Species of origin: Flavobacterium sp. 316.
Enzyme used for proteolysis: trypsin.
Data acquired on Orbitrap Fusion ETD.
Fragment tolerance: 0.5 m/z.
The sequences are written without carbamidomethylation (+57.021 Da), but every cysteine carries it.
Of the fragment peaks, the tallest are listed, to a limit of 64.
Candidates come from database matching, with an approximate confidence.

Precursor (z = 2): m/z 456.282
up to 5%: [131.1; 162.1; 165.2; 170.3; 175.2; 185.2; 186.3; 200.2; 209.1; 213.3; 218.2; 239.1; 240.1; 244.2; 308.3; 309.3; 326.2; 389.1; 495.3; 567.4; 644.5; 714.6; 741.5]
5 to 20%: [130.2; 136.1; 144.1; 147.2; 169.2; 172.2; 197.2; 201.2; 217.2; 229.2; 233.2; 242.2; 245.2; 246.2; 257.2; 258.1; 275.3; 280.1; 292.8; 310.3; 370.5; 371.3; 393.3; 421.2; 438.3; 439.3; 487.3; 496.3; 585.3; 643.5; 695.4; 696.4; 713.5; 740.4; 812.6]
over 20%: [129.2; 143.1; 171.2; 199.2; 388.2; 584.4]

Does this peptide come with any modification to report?
No, there is none to report.

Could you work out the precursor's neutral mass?
With 1.00728 as the proton mass, (m/z − 1.00728) × 2 = 910.549 Da.

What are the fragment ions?
y1 (147.2) | y2 (275.3) | y3 (388.2) | y4 (487.3) | y5 (584.4) | y6 (713.5) | y7 (812.6) | b2 (199.2) | y1-H2O (129.2) | y2-H2O (257.2) | y2-NH3 (258.1) | y5-NH3 (567.4) | y6-H2O (695.4) | b3-H2O (310.3) | a2 (171.2) | a5 (496.3) | y3+i (389.1) | y5+i (585.3) | y6+i (714.6)

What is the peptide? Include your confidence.
VVEPVLQK
Assignment confidence: 99%

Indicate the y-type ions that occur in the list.
y1, y2, y3, y4, y5, y6 and y7.

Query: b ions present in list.
b2.